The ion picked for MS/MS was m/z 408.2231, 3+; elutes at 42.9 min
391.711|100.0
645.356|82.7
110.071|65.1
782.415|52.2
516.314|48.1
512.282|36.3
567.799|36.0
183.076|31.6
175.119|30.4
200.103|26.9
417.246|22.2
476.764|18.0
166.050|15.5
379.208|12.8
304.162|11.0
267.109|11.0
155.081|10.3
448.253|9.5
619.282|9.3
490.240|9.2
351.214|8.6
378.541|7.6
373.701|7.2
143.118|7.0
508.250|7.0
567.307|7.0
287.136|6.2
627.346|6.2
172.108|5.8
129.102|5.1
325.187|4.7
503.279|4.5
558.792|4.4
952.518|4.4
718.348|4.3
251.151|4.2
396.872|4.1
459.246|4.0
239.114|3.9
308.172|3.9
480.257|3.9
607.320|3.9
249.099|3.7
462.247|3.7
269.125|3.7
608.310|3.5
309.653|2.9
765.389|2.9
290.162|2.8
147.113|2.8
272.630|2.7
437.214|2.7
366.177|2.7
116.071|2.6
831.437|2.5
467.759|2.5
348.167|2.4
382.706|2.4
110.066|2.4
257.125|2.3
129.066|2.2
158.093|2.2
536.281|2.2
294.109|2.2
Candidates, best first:
1) AQAGIHEVIER - 0.99
Chemical formula: C52H87N17O17
Calculated monoisotopic mass: 1221.6466 Da
Precursor error: +0.7 ppm
Intensity explained: 82%
Bond coverage: 9 of 10
Order not fixed by the main ion series: A1-Q2
Peaks accounted for:
y1 175.119
y2 304.162
y3 417.246
y4 516.314
y5 645.356
y6 782.415
y6^2 391.711
y7^2 448.253
y8 952.518
y8^2 476.764
y9^2 512.282
b2 200.103
y1-17 158.093
y2-17 287.136
y5-18 627.346
y6-17 765.389
y6-18^2 382.706
y8-18^2 467.759
y9-18^2 503.279
y10-18^2 567.307
y10-17^2 567.799
b2-17 183.076
a2 172.108
int. AG 129.066
int. HE-28 239.114
int. HE-18 249.099
int. IH 251.151
int. QAG 257.125
int. HE 267.109
int. GIH 308.172
int. HEV-18 348.167
int. HEV 366.177
int. AGIH 379.208
int. GIHE 437.214
imm H 110.071

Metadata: Digested with trypsin. Data were collected with HCD fragmentation on Orbitrap Exploris 480.